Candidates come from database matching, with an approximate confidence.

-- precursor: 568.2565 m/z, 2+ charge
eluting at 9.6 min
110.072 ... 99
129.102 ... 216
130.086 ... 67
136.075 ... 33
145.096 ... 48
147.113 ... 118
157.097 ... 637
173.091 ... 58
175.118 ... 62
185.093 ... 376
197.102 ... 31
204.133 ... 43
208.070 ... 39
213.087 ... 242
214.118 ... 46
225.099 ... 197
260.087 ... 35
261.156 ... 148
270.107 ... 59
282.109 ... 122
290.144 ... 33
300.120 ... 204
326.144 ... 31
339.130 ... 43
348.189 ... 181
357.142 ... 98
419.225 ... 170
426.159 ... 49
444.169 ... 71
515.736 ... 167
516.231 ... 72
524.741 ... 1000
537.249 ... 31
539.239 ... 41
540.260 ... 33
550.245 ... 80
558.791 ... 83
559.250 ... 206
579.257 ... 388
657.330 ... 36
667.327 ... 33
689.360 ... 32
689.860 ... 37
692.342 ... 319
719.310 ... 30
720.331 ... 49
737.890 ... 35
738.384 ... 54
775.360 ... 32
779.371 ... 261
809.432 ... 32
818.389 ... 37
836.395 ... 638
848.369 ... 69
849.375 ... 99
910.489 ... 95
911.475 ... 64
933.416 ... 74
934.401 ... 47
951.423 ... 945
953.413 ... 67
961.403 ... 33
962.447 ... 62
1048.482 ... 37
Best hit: SPDGSLC(cam)ASGGK (99%)
Theoretical neutral mass: 1134.4975 Da; Error: +0.8 ppm; Cleavages seen: 11 of 11; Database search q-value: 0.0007; Species: Mus musculus; Precursor neutral mass: 1134.498 Da; Residues the ladder does not order: none
Peak assignments: 147.113 -> y1+, 204.133 -> y2+, 261.156 -> y3+, 348.189 -> y4+, 419.225 -> y5+, 579.257 -> y6+, 692.342 -> y7+, 779.371 -> y8+, 836.395 -> y9+, 951.423 -> y10+, 1048.482 -> y11+, 524.741 -> y11++, 185.093 -> b2+, 300.120 -> b3+, 357.142 -> b4+, 444.169 -> b5+, 129.102 -> y1-H2O+, 130.086 -> y1-NH3+, 818.389 -> y9-H2O+, 933.416 -> y10-H2O+, 934.401 -> y10-NH3+, 515.736 -> y11-H2O++, 516.231 -> y11-NH3++, 282.109 -> b3-H2O+, 339.130 -> b4-H2O+, 426.159 -> b5-H2O+, 157.097 -> a2+, 559.250 -> parent-H2O++, 213.087 -> int(PD), 260.087 -> int(DGS), 270.107 -> int(PDG)

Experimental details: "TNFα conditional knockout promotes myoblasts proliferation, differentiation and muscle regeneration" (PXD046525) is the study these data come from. The origin of the sample is Mus musculus. Proteins were subjected to digestion with trypsin. Precursors were fragmented using HCD; instrument: Orbitrap Exploris 480.